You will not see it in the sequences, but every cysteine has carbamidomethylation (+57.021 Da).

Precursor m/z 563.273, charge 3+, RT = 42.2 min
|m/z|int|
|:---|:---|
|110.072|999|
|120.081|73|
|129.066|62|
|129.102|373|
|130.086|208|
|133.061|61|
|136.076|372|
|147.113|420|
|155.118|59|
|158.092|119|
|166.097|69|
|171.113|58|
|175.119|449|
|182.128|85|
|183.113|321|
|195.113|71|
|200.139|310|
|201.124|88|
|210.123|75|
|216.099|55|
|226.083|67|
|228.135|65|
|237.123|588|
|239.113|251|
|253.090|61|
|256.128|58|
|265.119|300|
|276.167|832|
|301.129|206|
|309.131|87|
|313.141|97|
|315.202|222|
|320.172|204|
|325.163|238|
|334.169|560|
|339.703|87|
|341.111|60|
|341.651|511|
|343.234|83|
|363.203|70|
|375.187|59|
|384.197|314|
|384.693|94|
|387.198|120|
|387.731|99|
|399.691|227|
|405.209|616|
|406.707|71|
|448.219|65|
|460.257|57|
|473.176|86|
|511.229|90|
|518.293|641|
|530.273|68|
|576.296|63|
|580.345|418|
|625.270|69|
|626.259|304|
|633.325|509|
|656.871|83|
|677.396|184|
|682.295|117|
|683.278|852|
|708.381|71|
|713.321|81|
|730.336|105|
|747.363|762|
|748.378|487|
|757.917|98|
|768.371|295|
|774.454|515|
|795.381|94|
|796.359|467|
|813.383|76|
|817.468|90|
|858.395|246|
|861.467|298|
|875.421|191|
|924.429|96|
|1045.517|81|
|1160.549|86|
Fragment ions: 175.119 = y1 +R, 276.167 = y2 +T, 405.209 = y3 +E, 518.293 = y4 +I, 633.325 = y5 +D, 747.363 = y6 +N, 875.421 = y7 +Q, 1045.517 = y9 +GL, 1160.549 = y10 +D, 228.135 = b2 +QV, 813.383 = b7, 158.092 = y1-NH3, 387.198 = y3-H2O, 730.336 = y6-NH3, 858.395 = y7-NH3, 210.123 = b2-H2O, 511.229 = b4-NH3, 625.270 = b5-H2O, 626.259 = b5-NH3, 313.141 = b5-H2O^2, 682.295 = b6-H2O, 683.278 = b6-NH3, 341.651 = b6-H2O^2, 795.381 = b7-H2O, 796.359 = b7-NH3, 924.429 = b8-NH3, 200.139 = a2, 363.203 = a3, 171.113 = internal GL, 301.129 = internal YH, 473.176 = internal YHDG, 110.072 = imm H, 136.076 = imm Y
Best match: QVYHDGLQNDIETR
Confidence in the match: 0.99
Competing matches: none found
Mods: none | Calculated mass: 1686.7962 Da | Matched intensity: 53% | Cleavages seen: 10 of 13 | Stretches of unproven order: Q1-V2, Y3-H4, G6-L7

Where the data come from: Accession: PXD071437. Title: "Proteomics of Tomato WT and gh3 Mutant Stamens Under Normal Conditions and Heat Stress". Sample from Solanum lycopersicum. Proteomes of tomato Micro-Tom wild type and gh3 mutant stamens are compared. Stamens from 10 mm buds were sampled under normal conditions and after 5 days of heat stress. The design tests genotype and heat effects. Cleaved with trypsin. Analysis was carried out on Q Exactive.